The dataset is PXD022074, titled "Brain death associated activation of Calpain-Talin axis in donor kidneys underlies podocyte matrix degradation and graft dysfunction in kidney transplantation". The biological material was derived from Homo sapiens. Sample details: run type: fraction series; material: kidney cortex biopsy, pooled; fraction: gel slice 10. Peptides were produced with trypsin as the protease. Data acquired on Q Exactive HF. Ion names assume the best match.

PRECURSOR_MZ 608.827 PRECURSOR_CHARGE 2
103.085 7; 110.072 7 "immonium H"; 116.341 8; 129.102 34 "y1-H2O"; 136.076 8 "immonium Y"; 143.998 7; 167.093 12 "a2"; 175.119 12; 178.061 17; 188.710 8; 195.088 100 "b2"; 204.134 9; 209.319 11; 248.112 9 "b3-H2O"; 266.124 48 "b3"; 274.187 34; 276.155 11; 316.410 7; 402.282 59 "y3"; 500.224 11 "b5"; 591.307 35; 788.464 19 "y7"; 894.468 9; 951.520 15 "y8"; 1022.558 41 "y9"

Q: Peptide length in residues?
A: Its length is 11 residues.

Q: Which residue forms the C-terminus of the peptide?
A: The residue is lysine (K).

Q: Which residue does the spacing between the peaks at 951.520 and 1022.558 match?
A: That is a gap of 71.038, so it matches alanine (A) (residue mass 71.037).

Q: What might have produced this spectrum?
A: GHAYAVTDVRK (99%)

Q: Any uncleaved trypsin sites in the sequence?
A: 1 missed, following R10.